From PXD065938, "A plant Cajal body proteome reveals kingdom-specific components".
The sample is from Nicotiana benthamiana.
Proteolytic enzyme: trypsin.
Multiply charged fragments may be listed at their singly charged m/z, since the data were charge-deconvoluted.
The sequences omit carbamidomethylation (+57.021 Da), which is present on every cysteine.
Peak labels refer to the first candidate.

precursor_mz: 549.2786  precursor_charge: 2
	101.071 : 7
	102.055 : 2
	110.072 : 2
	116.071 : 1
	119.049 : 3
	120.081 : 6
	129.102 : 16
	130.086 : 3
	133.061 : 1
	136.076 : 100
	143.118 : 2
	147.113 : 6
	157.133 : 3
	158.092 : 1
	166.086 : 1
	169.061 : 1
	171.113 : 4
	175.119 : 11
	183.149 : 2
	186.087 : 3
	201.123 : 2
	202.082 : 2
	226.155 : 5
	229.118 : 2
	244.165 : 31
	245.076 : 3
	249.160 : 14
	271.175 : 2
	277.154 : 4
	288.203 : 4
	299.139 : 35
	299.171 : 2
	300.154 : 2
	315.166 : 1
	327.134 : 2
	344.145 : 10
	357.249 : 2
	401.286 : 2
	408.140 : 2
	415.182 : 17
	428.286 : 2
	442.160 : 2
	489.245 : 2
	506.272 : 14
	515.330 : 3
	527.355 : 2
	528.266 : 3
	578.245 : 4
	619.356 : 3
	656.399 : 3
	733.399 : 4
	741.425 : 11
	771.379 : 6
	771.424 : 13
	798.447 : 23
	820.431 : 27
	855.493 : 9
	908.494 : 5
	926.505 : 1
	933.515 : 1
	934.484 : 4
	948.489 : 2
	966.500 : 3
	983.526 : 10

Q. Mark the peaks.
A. 147.113 -> y1, 244.165 -> y2, 357.249 -> y3, 428.286 -> y4, 527.355 -> y5, 656.399 -> y6, 771.424 -> y7, 934.484 -> y8, 327.134 -> b2, 442.160 -> b3, 129.102 -> y1-18, 130.086 -> y1-17, 226.155 -> y2-18, 299.139 -> a2, 143.118 -> int(VA-28), 171.113 -> int(VA), 201.123 -> int(EV-28), 229.118 -> int(EV), 245.076 -> int(DE), 300.154 -> int(EVA), 344.145 -> int(DEV), 408.140 -> int(YDE), 415.182 -> int(DEVA), 102.055 -> immonium E, 136.076 -> immonium Y

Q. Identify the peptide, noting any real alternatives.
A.
1) YYDEVAIPK - 99%

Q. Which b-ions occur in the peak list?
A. b2 and b3.